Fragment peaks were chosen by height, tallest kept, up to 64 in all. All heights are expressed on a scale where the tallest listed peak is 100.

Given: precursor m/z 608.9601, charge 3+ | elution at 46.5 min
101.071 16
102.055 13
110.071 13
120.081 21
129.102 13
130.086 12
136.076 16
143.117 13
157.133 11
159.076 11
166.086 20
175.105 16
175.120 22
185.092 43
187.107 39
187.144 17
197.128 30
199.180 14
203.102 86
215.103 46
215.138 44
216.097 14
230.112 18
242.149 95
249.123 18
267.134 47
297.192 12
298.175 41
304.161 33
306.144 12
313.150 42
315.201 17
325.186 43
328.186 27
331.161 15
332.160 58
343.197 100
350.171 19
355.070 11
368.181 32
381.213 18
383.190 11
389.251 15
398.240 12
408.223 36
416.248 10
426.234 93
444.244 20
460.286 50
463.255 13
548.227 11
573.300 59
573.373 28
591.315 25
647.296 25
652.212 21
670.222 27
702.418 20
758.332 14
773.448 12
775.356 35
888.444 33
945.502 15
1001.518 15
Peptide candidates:
1. EDC[Carbamidomethyl]HGAPLGDAEIALTR (90%)
PTMs: carbamidomethylation on C3 | Explained intensity: 21% | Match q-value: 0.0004 | Neutral mass: 1823.858 Da | Order not fixed by the main ion series: E1-A6, P7-L8, G9-D10
Fragment assignments: {"175.12": "y1", "389.25": "y3", "460.29": "y4", "573.37": "y5", "702.42": "y6", "773.45": "y7", "945.50": "y9", "670.22": "b6", "775.36": "b15^2", "343.20": "y6-NH3^2", "652.21": "b6-H2O", "102.06": "a1", "110.07": "immonium H"}

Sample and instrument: Proteins were subjected to digestion with trypsin. Mass spectrometer Q Exactive, fragmentation HCD.